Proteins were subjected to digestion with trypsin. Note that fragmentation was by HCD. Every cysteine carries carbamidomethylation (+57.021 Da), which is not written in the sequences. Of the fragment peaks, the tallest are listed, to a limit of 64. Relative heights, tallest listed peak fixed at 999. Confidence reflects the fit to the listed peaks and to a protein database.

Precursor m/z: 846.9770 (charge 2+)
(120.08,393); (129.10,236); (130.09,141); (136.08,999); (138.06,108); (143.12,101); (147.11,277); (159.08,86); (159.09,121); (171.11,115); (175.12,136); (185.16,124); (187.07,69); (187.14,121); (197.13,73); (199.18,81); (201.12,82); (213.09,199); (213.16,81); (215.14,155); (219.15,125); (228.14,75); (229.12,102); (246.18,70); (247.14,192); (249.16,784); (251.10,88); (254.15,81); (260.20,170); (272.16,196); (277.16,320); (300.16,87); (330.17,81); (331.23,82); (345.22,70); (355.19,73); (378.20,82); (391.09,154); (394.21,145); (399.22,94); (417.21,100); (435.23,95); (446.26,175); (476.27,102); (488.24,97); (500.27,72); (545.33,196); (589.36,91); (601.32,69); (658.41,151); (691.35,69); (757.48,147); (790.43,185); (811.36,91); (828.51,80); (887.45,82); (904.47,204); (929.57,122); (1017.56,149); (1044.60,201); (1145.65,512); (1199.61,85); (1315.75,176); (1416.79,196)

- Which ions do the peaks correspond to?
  [(129.10, "y1-H2O+"), (130.09, "y1-NH3+"), (136.08, "imm. Y"), (143.12, "int(GL-CO)"), (147.11, "y1+"), (159.08, "int(TG)"), (171.11, "int(GL)"), (185.16, "int(VI-CO)"), (187.07, "int(DA)"), (187.14, "int(LT-CO)"), (197.13, "int(LT-H2O)"), (213.16, "int(VI)"), (215.14, "int(LT)"), (249.16, "a2+"), (254.15, "int(LTG-H2O)"), (260.20, "y2+"), (272.16, "int(LTG)"), (277.16, "b2+"), (300.16, "int(DAI)"), (330.17, "int(LTD)"), (331.23, "y3+"), (378.20, "b3+"), (399.22, "int(IVDA)"), (417.21, "b4-H2O+"), (435.23, "b4+"), (446.26, "y4+"), (545.33, "y5+"), (658.41, "y6+"), (757.48, "y7+"), (828.51, "y8+"), (929.57, "y9+"), (1044.60, "y10+"), (1145.65, "y11+"), (1315.75, "y13+"), (1416.79, "y14+")]

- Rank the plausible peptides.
  #1 YLTGLTDTAVIVDAIK [0.99]

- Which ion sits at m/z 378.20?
  At m/z 378.20 the ion is b3+, which denotes the first 3 residues (YLT), charge 1+.

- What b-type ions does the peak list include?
  b2, b3 and b4.

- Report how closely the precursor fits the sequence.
  The computed m/z is 846.9746; the error is therefore +2.9 ppm.